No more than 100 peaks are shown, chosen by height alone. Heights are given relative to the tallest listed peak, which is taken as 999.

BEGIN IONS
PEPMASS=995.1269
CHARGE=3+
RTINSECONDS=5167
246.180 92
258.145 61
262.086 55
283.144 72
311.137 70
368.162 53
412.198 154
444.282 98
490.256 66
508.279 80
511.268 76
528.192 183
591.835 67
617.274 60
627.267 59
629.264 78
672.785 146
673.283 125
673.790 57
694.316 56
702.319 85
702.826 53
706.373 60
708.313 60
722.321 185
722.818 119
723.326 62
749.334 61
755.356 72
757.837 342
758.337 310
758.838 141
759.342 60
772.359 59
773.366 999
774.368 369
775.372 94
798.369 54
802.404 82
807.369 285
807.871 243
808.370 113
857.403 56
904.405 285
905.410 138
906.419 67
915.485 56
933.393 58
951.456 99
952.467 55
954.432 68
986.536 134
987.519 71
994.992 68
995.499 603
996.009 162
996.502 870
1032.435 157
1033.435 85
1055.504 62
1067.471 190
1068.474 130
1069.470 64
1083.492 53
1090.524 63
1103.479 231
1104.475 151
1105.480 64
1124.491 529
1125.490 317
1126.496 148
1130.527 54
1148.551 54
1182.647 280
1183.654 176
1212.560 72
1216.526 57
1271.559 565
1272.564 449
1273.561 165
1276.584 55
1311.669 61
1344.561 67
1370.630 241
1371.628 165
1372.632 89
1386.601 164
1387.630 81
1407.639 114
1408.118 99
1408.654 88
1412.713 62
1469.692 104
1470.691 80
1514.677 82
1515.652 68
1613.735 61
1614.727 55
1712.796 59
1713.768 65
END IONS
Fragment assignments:
246.180,y2
258.145,b3
262.086,SC[Propionamide] internal
368.162,FGY internal
412.198,PWQ internal
490.256,y4
511.268,PWQV internal
528.192,PGEED internal
749.334,b13-NH3^2
755.356,y7-H2O
757.837,b13^2
758.337,b13^2 isotope
758.838,b13^2 2nd isotope
759.342,b13^2 3rd isotope
773.366,y7
774.368,y7 isotope
775.372,y7 2nd isotope
798.369,b14-H2O^2
807.369,b14^2
807.871,b14^2 isotope
808.370,b14^2 2nd isotope
904.405,y8
905.410,y8 isotope
906.419,y8 2nd isotope
1032.435,b9
1033.435,b9 isotope
1067.471,y9
1068.474,y9 isotope
1069.470,y9 2nd isotope
1103.479,b10
1104.475,b10 isotope
1105.480,b10 2nd isotope
1124.491,y10
1125.490,y10 isotope
1126.496,y10 2nd isotope
1271.559,y11
1272.564,y11 isotope
1273.561,y11 2nd isotope
1276.584,y22^2
1370.630,y12
1371.628,y12 isotope
1372.632,y12 2nd isotope
1386.601,b12
1469.692,y13
1470.691,y13 isotope
1514.677,b13
1613.735,b14
1614.727,b14 isotope
1712.796,b15
Peptide: AVSC[Propionamide]EEDARAPWQVVFGYMPGEEDVK [0.90]
Modifications: propionamide on C4
Elemental formula: C131H195N33O43S2
Intensity explained: 61%
Protein match: UDP-glucose 6-dehydrogenase (Esi_0051_0113, D7G3K4)
Position in protein: 144-169
Order not fixed by the main ion series: A1-S3, E5-R9, P11-W12, P20-E22, E23-D24, V25-K26

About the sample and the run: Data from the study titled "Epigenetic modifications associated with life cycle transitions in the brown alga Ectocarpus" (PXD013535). Biological source: Ectocarpus siliculosus. Sample conditions: strain: Ec32; material: histones from isolated nuclei; extract: acid-extracted histones, SDS-PAGE gel band, protease digest. The enzyme used for digestion was trypsin. Measured on Q Exactive HF-X (HCD).